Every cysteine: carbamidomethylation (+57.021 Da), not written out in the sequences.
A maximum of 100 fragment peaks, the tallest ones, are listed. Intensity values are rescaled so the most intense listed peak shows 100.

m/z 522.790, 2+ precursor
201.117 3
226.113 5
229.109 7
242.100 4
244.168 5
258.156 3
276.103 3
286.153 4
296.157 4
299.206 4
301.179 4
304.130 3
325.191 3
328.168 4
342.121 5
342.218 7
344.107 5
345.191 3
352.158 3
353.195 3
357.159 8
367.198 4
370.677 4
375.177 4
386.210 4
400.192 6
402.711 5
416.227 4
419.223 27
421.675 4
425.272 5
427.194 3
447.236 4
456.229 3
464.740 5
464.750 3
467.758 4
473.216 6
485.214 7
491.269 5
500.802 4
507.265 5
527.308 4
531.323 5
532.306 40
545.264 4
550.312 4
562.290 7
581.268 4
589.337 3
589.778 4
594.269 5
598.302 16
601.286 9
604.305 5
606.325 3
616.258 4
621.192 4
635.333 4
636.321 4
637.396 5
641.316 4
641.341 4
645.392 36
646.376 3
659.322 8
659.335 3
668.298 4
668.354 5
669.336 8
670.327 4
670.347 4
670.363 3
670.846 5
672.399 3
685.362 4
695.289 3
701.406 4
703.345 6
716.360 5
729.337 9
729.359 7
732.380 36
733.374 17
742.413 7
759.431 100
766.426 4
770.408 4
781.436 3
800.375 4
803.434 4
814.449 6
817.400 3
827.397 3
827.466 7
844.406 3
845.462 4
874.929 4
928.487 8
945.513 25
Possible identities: {"VWNIITGNK": "99%"}
Modified residues: none
Elemental formula: C48H77N13O13
Backbone bonds with an ion: 5 of 8
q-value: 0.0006
Source protein: Apoptotic protease-activating factor 1 (APAF1, O14727)
Residues: 1069-1077
Organism: Homo sapiens
Neutral mass: 1043.565 Da
Residues whose order the peaks leave open: T6-K9
Ion assignments: y4 = 419.223 | y5 +I = 532.306 | y6 +I = 645.392 | y7 +N = 759.431 | y8 +W = 945.513 | b2 +VW = 286.153 | b3 +N = 400.192 | y7-NH3 = 742.413 | y8-NH3 = 928.487 | y8-NH3^2+ = 464.750 | b7-H2O = 766.426 | a2 = 258.156

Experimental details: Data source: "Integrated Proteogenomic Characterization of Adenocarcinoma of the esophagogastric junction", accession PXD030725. Sampled organism(s): Homo sapiens. Sample conditions: material: esophagogastric junction tissue. Digestion protease: trypsin. These spectra were measured on autoflex.